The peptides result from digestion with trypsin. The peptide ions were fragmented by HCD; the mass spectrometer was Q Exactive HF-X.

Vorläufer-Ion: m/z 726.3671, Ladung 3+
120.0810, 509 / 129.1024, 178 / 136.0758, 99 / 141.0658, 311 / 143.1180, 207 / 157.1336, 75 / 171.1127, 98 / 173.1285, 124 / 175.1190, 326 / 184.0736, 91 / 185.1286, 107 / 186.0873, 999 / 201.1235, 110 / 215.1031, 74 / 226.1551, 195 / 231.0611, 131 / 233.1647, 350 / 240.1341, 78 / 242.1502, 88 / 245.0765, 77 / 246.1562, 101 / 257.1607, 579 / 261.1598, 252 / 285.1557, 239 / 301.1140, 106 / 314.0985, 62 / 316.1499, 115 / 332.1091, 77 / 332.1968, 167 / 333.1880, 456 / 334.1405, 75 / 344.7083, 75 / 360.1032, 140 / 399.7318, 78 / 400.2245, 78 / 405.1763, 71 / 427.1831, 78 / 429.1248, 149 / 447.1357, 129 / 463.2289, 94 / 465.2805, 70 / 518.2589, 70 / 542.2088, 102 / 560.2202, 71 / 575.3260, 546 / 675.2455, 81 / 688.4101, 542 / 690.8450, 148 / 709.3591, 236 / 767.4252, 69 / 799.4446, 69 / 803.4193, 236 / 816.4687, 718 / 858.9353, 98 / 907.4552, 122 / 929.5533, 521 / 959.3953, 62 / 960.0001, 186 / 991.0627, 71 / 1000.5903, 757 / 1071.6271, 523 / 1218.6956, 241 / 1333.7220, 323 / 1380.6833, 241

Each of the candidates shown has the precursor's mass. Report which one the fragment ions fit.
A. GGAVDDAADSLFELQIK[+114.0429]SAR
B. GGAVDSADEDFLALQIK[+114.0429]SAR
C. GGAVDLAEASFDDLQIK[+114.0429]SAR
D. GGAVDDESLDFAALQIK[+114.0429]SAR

The answer is D.

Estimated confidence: 99%
Peak annotations: F immonium at 120.0810; int(AV-CO) at 143.1180; int(AL-CO) at 157.1336; int(AV) at 171.1127; int(SL-CO) at 173.1285; y_1 at 175.1190; int(AL) at 185.1286; b_3 at 186.0873; int(SL) at 201.1235; int(VD) at 215.1031; int(DD) at 231.0611; int(LQ) at 242.1502; int(DE) at 245.0765; y_2 at 246.1562; a_4 at 257.1607; b_4 at 285.1557; int(DES-H2O) at 314.0985; int(SLD) at 316.1499; int(DES) at 332.1091; y_3 at 333.1880; int(DFA) at 334.1405; y_5^2 at 344.7083; int(DDE) at 360.1032; y_6-H2O^2 at 399.7318; y_6-NH3^2 at 400.2245; int(DFAA) at 405.1763; int(DDES) at 447.1357; y_7^2 at 465.2805; y_4 at 575.3260; y_5 at 688.4101; y_13^2 at 767.4252; y_6-NH3 at 799.4446; y_6 at 816.4687; y_7 at 929.5533; b_10 at 959.3953; y_8 at 1000.5903; y_9 at 1071.6271; y_10 at 1218.6956; y_11 at 1333.7220